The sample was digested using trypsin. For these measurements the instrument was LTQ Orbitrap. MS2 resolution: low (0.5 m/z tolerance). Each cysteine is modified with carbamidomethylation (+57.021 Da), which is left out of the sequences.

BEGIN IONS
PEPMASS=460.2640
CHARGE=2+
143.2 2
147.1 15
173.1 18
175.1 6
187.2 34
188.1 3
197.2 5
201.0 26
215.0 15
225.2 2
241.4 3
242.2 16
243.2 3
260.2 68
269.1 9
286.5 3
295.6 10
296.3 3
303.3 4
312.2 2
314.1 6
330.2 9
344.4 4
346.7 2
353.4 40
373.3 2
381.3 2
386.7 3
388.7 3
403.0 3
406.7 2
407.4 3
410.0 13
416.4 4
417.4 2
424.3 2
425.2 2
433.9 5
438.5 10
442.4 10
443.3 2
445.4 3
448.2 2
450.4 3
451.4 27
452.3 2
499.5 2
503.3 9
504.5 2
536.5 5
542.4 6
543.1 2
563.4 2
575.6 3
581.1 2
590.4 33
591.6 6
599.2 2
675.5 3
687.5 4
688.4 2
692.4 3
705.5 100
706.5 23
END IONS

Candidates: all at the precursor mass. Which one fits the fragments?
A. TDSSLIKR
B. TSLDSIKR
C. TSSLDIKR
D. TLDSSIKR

(D)

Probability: 0.99
Fragment matches: 175.1 (y1) | 303.3 (y2) | 416.4 (y3) | 503.3 (y4) | 590.4 (y5) | 295.6 (y5^2) | 705.5 (y6) | 353.4 (y6^2) | 410.0 (y7^2) | 215.0 (b2) | 330.2 (b3) | 687.5 (y6-H2O) | 197.2 (b2-H2O) | 187.2 (a2) | 451.4 (precursor-H2O^2) | 504.5 (y4+i) | 591.6 (y5+i) | 706.5 (y6+i)